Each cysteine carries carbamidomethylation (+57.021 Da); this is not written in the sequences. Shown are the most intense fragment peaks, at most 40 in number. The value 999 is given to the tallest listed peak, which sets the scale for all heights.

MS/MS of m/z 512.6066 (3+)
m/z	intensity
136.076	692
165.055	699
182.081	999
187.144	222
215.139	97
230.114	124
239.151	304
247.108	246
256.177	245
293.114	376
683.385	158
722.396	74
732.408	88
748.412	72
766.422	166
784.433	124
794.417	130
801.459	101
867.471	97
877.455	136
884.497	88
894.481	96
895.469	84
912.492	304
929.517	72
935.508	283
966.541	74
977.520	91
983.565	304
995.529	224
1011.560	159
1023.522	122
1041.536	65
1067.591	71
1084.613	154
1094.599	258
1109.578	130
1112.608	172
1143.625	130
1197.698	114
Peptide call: VRPDSKTQVTIEY
Confidence: almost certain
Close rivals: none found
Calculated monoisotopic mass: 1534.7991 Da; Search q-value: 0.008; Precursor neutral mass: 1534.798 Da
Fragment assignments:
182.081: y1
136.076: imm. Y
293.114: y2-H2O
239.151: b2-NH3
912.492: b8
983.565: a9
1094.599: b10-H2O
256.177: b2
187.144: internal TI-CO
1112.608: b10
766.422: b7-H2O
1011.560: b9
683.385: b6
1084.613: a10
784.433: b7
230.114: internal TQ
215.139: internal TI
894.481: b8-H2O
884.497: a8
895.469: b8-NH3

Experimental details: Taxonomy: Caenorhabditis elegans. The protease here was chymotrypsin.